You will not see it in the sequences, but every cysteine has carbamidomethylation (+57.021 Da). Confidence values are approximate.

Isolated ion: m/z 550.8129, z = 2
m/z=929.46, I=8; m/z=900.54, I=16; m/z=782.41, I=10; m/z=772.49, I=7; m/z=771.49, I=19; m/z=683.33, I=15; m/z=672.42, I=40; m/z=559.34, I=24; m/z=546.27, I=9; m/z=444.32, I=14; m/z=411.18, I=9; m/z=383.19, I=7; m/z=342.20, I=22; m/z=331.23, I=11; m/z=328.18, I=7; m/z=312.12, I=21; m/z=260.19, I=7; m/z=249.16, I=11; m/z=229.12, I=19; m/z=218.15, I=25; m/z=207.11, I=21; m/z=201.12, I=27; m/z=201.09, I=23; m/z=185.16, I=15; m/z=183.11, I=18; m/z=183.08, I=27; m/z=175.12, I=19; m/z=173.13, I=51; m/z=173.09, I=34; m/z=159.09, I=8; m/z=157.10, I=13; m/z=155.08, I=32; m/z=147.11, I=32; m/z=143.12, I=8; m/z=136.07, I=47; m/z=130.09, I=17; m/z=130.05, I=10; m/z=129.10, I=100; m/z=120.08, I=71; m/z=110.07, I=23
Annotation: 147.11 y1, 218.15 y2, 331.23 y3, 444.32 y4, 559.34 y5, 672.42 y6, 771.49 y7, 900.54 y8, 201.09 b2, 129.10 y1-H2O, 130.09 y1-NH3, 201.12 y2-NH3, 183.08 b2-H2O, 312.12 b3-H2O, 411.18 b4-H2O, 173.09 a2, 328.18 int VLD, 342.20 int EVL
Possible peptides:
1. EAEVLDLIAK | 0.99
Modified residues: none
Theoretical neutral mass: 1099.6125 Da
Intensity explained: 52%
Cleavages seen: 8 of 9
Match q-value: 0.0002
Precursor neutral mass: 1099.611 Da

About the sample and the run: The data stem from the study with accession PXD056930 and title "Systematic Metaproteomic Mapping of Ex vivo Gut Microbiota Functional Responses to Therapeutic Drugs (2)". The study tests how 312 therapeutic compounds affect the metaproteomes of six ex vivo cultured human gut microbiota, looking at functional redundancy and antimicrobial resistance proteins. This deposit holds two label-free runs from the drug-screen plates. Sample details: organism: human gut metagenome; material: feces (ex vivo cultured gut microbiota). The proteins had been digested by trypsin. The fragmentation method was HCD, and the measurements were made on Orbitrap Exploris 480.